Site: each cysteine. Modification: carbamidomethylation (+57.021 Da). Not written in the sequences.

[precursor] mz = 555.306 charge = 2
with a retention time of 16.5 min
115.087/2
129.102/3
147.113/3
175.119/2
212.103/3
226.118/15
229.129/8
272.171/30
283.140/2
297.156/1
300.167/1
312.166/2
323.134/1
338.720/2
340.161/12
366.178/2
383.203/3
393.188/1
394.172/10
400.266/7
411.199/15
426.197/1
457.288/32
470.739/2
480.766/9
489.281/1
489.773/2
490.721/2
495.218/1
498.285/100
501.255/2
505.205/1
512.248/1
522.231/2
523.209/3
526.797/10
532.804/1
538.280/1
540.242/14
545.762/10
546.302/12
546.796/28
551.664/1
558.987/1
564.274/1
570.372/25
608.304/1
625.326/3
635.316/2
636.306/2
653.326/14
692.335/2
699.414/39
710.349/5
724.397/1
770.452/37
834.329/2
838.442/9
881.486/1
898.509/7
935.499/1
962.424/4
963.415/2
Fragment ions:
175.12  y_1
272.17  y_2
400.27  y_3
457.29  y_4
570.37  y_5
699.41  y_6
770.45  y_7
898.51  y_8
498.29  y_9++
526.80  y_10++
212.10  b_3
340.16  b_4
411.20  b_5
540.24  b_6
653.33  b_7
710.35  b_8
838.44  b_9
935.50  b_10
881.49  y_8-NH3
489.28  y_9-H2O++
489.77  y_9-NH3++
323.13  b_4-NH3
393.19  b_5-H2O
394.17  b_5-NH3
522.23  b_6-H2O
523.21  b_6-NH3
635.32  b_7-H2O
692.34  b_8-H2O
312.17  a_4
383.20  a_5
512.25  a_6
546.30  precursor-H2O++
546.80  precursor-NH3++
226.12  internal PQ
283.14  internal GPQ
297.16  internal PQA
426.20  internal PQAE
Rank 1: GGPQAELGKPR - 99%
Mods: none
Chemical formula: C47H80N16O15
Matched intensity: 87%
Neutral mass: 1108.597 Da
Order taken from the database: none

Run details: Conditions of this sample: run type: standard. Precursor fragmentation: HCD. Source: synthetic peptides.